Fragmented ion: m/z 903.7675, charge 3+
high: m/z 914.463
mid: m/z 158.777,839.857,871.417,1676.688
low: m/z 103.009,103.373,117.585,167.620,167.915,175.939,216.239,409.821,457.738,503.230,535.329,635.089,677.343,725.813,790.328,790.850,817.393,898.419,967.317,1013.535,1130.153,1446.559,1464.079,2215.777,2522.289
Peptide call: KVDC[Carbamidomethyl]PGPGSGAEGSGPGSVVPGSSGVGTPR
Estimated confidence: 60%
Alternative assignments: another sequence or form, probability 40%
Observed mass: 2708.281 Da
What each peak is: y10++ = 457.738, b4 = 503.230, b18-H2O++ = 790.328, b18-NH3++ = 790.850, b9 = 898.419, y10 = 914.463, y11 = 1013.535

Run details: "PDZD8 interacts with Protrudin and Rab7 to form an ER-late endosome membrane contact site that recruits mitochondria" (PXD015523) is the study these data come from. This sample is of Homo sapiens origin. Experimental condition: strain: HCT116; material: cells; treatment: DSP crosslinking; extract: immunoprecipitation, on-bead tryptic digest. Cleavage enzyme: trypsin. Spectrometer: Q Exactive Plus. Fragment m/z values are singly charged equivalents where a charge could be assigned, and as recorded otherwise.